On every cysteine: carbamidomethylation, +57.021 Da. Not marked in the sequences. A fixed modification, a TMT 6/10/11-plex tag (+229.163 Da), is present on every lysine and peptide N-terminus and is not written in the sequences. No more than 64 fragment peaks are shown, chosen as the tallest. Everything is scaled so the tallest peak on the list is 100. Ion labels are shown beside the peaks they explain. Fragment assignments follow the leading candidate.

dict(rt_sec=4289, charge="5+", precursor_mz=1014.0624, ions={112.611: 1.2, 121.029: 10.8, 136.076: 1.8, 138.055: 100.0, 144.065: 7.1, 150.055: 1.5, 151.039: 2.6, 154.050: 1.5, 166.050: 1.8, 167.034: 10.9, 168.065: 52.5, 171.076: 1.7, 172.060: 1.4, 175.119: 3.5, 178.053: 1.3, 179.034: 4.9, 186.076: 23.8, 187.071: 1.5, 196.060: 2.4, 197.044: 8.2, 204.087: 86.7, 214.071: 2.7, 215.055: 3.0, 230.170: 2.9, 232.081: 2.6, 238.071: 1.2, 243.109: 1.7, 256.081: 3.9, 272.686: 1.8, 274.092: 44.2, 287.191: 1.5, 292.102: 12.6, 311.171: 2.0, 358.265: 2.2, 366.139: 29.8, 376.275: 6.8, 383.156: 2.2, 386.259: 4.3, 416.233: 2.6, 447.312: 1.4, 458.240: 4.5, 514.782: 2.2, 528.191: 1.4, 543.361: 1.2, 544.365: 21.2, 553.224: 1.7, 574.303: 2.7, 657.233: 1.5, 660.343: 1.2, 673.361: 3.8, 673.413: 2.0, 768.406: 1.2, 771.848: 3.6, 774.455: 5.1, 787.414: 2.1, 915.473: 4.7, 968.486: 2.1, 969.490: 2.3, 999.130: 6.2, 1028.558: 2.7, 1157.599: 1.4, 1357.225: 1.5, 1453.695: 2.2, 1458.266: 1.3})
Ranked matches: no reliable match
Observed mass: 5065.276 Da

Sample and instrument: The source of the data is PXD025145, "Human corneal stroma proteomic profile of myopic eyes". This sample is of Homo sapiens origin. Recorded for this sample: run type: fraction series; material: corneal stroma tissue (surgical lenticule); clinical group: myopia; tmt channels: low myopia (3 pools) and high myopia (3 pools); fraction: fraction 2. enzyme=trypsin. Spectra were acquired by HCD fragmentation; the instrument was Q Exactive.